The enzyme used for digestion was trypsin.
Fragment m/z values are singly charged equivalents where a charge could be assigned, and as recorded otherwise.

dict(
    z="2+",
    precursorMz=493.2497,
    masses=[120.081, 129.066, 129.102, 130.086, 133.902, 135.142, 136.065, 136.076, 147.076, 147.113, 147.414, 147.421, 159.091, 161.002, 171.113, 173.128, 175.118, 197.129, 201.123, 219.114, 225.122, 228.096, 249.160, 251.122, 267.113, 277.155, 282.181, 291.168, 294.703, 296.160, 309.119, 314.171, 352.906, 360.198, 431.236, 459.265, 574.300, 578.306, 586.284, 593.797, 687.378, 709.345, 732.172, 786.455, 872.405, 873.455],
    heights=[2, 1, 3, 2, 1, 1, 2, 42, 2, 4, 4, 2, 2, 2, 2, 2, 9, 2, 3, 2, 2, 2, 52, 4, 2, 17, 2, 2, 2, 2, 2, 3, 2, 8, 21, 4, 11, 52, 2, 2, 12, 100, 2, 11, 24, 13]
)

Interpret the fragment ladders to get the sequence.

The precursor m/z of 493.2497 at charge 2+ translates to a neutral mass of 984.485 Da.

y series, C-terminal end first, starting from the mass of water plus a proton (19.018):
y1 175.118: +156.100 = R
y3 360.198: +185.080 = a gap that fits A + N, or G + Q (order open)
y4 431.236: +71.038 = A
y5 578.306: +147.070 = F
y6 709.345: +131.039 = M
y7 872.405: +163.060 = Y
MH+ minus the last y ion: 113.09 = L/I

From these steps alone: LYMFA[185.080 Da]R. Mass does not tell L from I, so L stands for either.

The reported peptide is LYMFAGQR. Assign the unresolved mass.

- GQ: calculated 185.080, observed 185.080
The peptide's calculated mass is 984.485 Da.

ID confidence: very strong, 99%
Peak annotations: immonium F (120.081) | internal-AG (129.066) | immonium Y (136.076) | y1 (175.118) | internal-FA (219.114) | a2 (249.160) | b2 (277.155) | y3 (360.198) | y4 (431.236) | y5 (578.306) | y6 (709.345) | y7 (872.405)